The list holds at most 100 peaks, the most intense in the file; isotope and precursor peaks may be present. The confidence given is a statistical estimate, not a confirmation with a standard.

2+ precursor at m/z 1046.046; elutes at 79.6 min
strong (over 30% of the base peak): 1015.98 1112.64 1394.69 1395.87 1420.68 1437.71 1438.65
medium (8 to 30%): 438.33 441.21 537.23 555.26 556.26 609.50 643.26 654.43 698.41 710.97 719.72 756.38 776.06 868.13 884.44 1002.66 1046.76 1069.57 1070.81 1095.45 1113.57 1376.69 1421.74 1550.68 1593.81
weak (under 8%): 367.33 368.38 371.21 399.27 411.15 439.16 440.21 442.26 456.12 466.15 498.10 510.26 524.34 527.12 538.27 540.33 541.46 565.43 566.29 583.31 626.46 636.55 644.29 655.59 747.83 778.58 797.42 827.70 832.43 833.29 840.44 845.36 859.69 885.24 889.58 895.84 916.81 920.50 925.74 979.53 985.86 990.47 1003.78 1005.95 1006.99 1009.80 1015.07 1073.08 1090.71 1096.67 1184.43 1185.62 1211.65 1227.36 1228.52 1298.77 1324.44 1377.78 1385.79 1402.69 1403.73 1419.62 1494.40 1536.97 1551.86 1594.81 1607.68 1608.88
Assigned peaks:
- 441.21: y3
- 556.26: y4
- 643.26: y5
- 756.38: y6
- 884.44: y8
- 1112.64: y10
- 1437.71: y13
- 719.72: y13^2
- 1593.81: y15
- 797.42: y15^2
- 555.26: b6
- 654.43: b7
- 979.53: b10
- 1095.45: y10-17
- 1419.62: y13-18
- 1420.68: y13-17
- 537.23: b6-18
- 626.46: a7
- 442.26: y3 13C
- 644.29: y5 13C
- 655.59: b7 13C
- 885.24: y8 13C
- 1113.57: y10 13C
- 1421.74: y13-17 13C
- 1438.65: y13 13C
- 1594.81: y15 13C
First choice: VVDALGVPIDGK[Carbamyl]GALSDHER, 80% / something else, 20%
Precursor neutral mass: 2090.077 Da

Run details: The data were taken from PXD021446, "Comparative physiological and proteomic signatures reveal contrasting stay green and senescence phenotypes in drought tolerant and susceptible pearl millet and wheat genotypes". Organisms in this study: Triticum aestivum and [Pennisetum] glaucum subsp. monodii. Recorded for this sample: extract: total protein, SDS-PAGE pre-fractionated, in-gel tryptic digest. Protease used: trypsin. Instrument: LTQ Orbitrap Elite (fragmentation by CID). Fragment m/z values are accurate only to about 0.5.